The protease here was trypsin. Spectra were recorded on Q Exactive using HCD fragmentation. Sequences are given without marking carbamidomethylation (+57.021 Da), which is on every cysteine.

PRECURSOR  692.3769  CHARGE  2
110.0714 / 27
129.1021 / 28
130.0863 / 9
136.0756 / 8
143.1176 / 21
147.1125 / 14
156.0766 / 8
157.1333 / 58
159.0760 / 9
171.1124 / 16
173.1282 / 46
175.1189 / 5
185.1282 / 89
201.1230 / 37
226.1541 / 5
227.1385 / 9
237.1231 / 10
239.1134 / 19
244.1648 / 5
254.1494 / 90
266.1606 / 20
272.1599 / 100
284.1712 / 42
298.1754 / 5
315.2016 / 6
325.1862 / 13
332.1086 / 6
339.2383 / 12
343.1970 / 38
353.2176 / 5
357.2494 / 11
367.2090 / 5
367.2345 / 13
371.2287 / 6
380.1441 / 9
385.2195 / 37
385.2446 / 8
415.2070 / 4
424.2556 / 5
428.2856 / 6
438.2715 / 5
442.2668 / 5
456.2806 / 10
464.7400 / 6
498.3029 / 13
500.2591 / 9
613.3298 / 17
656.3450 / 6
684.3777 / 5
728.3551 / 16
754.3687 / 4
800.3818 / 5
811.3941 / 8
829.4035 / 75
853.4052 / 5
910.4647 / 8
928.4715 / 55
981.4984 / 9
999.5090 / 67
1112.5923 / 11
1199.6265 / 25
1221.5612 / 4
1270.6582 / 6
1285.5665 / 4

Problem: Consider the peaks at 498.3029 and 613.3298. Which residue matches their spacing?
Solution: Spacing 115.0269 -> aspartate (D), residue mass 115.0269.

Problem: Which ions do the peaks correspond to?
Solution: 147.1125 is y1, 284.1712 is y2, 385.2195 is y3, 498.3029 is y4, 613.3298 is y5, 728.3551 is y6, 829.4035 is y7, 415.2070 is y7^2, 928.4715 is y8, 464.7400 is y8^2, 999.5090 is y9, 500.2591 is y9^2, 1112.5923 is y10, 1199.6265 is y11, 1270.6582 is y12, 185.1282 is b2, 272.1599 is b3, 385.2446 is b4, 456.2806 is b5, 129.1021 is y1-H2O, 130.0863 is y1-NH3, 266.1606 is y2-H2O, 367.2090 is y3-H2O, 811.3941 is y7-H2O, 910.4647 is y8-H2O, 981.4984 is y9-H2O, 254.1494 is b3-H2O, 367.2345 is b4-H2O, 438.2715 is b5-H2O, 157.1333 is a2, 244.1648 is a3, 357.2494 is a4, 428.2856 is a5, 143.1176 is internal-AV-CO, 159.0760 is internal-AS, 171.1124 is internal-AV, 173.1282 is internal-SL-CO, 201.1230 is internal-SL, 239.1134 is internal-TH, 332.1086 is internal-TDD, 343.1970 is internal-ASLA, 371.2287 is internal-SLAV, 110.0714 is Imm-H

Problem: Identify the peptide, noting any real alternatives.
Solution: IASLAVTDDITHK (99%)

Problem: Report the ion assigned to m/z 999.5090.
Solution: m/z 999.5090 corresponds to y9, i.e. the last 9 residues (AVTDDITHK), charge 1+.